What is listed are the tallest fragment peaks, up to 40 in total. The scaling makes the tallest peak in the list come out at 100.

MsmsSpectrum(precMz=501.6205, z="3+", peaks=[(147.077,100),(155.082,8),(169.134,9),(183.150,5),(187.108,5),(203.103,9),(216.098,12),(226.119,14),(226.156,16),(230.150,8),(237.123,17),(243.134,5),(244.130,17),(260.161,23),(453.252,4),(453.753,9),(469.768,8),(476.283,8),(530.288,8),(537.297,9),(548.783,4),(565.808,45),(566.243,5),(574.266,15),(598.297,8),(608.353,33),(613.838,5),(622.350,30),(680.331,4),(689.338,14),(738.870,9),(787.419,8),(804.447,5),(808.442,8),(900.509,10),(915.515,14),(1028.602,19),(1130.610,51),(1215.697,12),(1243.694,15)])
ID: SQKGPRGPPPAGLLQ (99%)
Theoretical neutral mass: 1501.8365 Da; Precursor error: +2.1 ppm; Backbone bonds with an ion: 7 of 14; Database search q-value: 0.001; Precursor neutral mass: 1501.840 Da
Marked peaks: 147.077 y1, 260.161 y2, 216.098 b2, 808.442 b8, 453.252 b9^2, 537.297 b11^2, 1130.610 b12, 565.808 b12^2, 1243.694 b13, 622.350 b13^2, 243.134 y2-NH3, 613.838 b13-NH3^2, 1215.697 a13, 155.082 internal GP, 226.119 internal PAG

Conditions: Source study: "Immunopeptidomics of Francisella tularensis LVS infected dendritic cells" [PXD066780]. Proteolytic digestion was not part of the sample preparation. For these measurements the instrument was Q Exactive.